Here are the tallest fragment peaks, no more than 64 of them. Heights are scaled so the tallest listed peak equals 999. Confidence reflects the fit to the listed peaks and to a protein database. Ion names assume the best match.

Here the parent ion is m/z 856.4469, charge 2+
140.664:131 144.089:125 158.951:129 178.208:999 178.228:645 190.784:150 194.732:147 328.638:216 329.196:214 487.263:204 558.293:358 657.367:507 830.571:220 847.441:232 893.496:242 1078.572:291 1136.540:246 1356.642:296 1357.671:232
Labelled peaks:
329.196 y3 +PGR
487.263 y5 +GT
558.293 y6 +A
657.367 y7 +V
893.496 y9 +HV
1078.572 y11 +GQ
1356.642 y13 +DY
847.441 prec-18(2+)
Potential peptides:
- K[+114.0429]LDYGQHVVAGTPGR, secure
Precursor mass error: -0.5 ppm
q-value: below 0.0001
Protein: Eukaryotic initiation factor 4A-III (EIF4A3, P38919)
Protein's organism: Homo sapiens
Precursor neutral mass: 1710.879 Da
Order not shown by the fragments: K1-L2, D3-Y4, G5-Q6, H7-V8, G11-T12, P13-R15

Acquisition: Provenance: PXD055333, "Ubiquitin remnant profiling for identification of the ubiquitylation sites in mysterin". Derived from Homo sapiens. The study maps ubiquitylation sites in the ubiquitin ligase mysterin by ubiquitin remnant (K-ε-GG) profiling. HEK293T cells transiently expressed FLAG-tagged wild-type mysterin or its RING finger, RZ finger, ATPase, or combined mutants, or an empty mock control, each in duplicate. Experimental condition: strain: HEK293T; material: cells; genotype: mysterin wild type overexpression; extract: K-ε-GG ubiquitin remnant peptide enrichment. Enzyme: trypsin. Acquired on Orbitrap Fusion Lumos with HCD.